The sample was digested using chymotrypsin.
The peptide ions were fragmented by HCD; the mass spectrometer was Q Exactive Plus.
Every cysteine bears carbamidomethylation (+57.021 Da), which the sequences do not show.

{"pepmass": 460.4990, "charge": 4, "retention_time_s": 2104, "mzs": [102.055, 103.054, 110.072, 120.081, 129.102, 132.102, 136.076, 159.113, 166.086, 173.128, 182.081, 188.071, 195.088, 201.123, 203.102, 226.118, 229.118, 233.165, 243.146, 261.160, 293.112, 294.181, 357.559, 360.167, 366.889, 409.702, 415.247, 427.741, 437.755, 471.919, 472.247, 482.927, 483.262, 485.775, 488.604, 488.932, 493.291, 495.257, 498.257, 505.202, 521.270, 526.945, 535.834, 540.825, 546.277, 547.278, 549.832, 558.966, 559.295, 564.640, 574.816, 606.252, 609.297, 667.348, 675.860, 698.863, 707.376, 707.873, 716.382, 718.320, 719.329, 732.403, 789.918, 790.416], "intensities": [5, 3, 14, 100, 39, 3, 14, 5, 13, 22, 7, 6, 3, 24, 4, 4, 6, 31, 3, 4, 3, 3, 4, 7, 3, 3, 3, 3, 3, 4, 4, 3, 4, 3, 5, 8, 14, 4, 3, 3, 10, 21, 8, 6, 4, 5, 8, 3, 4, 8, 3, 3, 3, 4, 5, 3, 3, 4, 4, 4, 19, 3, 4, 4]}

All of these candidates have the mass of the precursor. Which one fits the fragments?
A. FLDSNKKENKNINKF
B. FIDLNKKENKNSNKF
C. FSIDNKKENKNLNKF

Candidate B.

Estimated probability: 99%
Explained peaks: 120.08: imm(F), 233.17: a2, 201.12: int(ID-28), 526.95: y13^3+, 166.09: y1, 564.64: y14^3+, 229.12: int(ID), 675.86: y11^2+, 488.60: y12^3+, 102.06: imm(E), 495.26: y4, 790.42: y13^2+ iso1, 546.28: y9-17^2+, 707.87: b12-17^2+, 667.35: y11-17^2+, 789.92: y13^2+, 261.16: b2, 716.38: b12^2+, 707.38: b12-18^2+, 732.40: y12^2+, 243.15: b2-18, 609.30: y5, 485.78: b8-18^2+, 294.18: y2